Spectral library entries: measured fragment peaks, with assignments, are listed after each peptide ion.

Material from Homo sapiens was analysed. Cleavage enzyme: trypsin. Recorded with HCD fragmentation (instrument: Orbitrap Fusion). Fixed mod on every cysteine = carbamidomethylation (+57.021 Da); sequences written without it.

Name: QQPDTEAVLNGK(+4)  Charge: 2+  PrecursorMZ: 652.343
120.080 32
128.082 9
129.065 17
129.102 11
133.126 11 y1-H2O
134.784 7
136.075 14
137.116 18
143.126 7
146.092 22
146.527 6
147.112 7
148.052 14
148.075 18
148.087 11
164.994 7
171.114 8 internal-AV
173.453 28
187.144 14
207.112 21
208.160 17 y2
210.024 31
211.118 13
213.087 15 internal-PD
228.134 8 internal-LN
236.270 8
239.114 27 b2-H2O
240.097 22 b2-NH3
257.123 27 b2
277.745 9
322.202 23 y3
380.401 9
401.203 8 internal-TEAV
435.287 23 y4
497.752 9
514.212 13 internal-PDTEA
515.278 25 y10-H2O++
517.736 10
524.285 36 y10++
534.350 10 y5
605.392 15 y6
613.283 17 internal-PDTEAV
617.323 15
643.341 48 prec-H2O++
643.828 12 prec-NH3++
654.430 35
726.373 12
728.289 9
781.406 14
835.482 26 y8
868.416 13
950.523 12
1046.538 16
1047.559 100 y10
1051.511 14
Probability: 99%

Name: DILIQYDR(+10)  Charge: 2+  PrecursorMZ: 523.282
125.724 7
133.960 5
133.976 6
137.702 6
142.994 7
143.008 7
143.034 10
143.052 8
185.126 18 y1
199.180 16
201.122 100 a2
210.024 24
229.116 37 b2
243.630 8
342.199 17 b3
345.512 11
463.215 20 y3
591.275 62 y4
704.358 69 y5
817.441 96 y6
897.041 11
Probability: 99%

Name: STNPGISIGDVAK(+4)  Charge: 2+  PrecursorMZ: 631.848
120.081 15
132.685 11
136.075 40
137.104 10
137.116 14
141.066 27
141.771 10
155.127 23
159.076 21
159.091 14
162.758 10
171.076 27 b2-H2O
173.128 24
173.428 10
181.097 11
187.071 19
189.087 11 b2
210.026 43
211.009 27
212.101 17
214.117 9
226.081 11
230.114 10
237.120 15
240.099 12
247.049 9
272.176 13
292.130 17
332.196 27
340.437 10
431.259 12
440.169 11
441.242 16
454.291 18
467.800 18
468.296 23
480.783 40 y10++
483.262 15
493.292 22 y5
516.320 12
516.827 20
522.302 14
530.281 12
543.295 11
543.793 12
598.327 14
598.825 31
604.267 11
640.336 18
647.302 22
693.410 61 y7
777.454 11
806.492 16 y8
819.452 18
837.541 14
863.517 31 y9
891.425 16
892.431 26
931.475 29
960.566 100 y10
982.528 20
1085.603 79
1087.594 23
1196.615 17
Probability: 99%

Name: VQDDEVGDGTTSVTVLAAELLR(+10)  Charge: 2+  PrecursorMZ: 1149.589
142.310 8
142.352 7
142.378 8
142.397 9
175.698 9
185.127 18 y1
186.354 9
205.012 9
211.108 17 b2-NH3
228.133 41 b2
231.061 11 internal-DD
244.094 11 internal-QD
273.888 9
283.588 10
326.134 10 b3-NH3
342.094 16 internal-DDE-H2O
343.161 13 b3
344.146 12 internal-DEV
354.976 10
359.122 18 internal-QDD
360.105 49 internal-DDE
411.295 24 y3
413.169 12
441.163 11 b4-NH3
458.188 20 b4
459.173 45 internal-DDEV
470.147 12
471.136 27
488.166 25 internal-QDDE
510.146 10
524.200 14
540.341 20 y4
542.210 16
558.244 15
559.235 26 a5
560.228 15
569.225 22 b5-H2O
570.207 14 b5-NH3
587.229 52 b5
611.380 41 y5
658.300 13
682.413 68 y6
686.306 19 b6
720.702 12
795.495 84 y7
894.568 24 y8
995.608 95 y9
1094.687 30 y10
1181.719 53 y11
1182.706 26
1282.762 54 y12
1383.808 31 y13
1440.832 78 y14
1555.859 21 y15
1612.871 100 y16
1711.952 33 y17
1712.934 16
Probability: 99%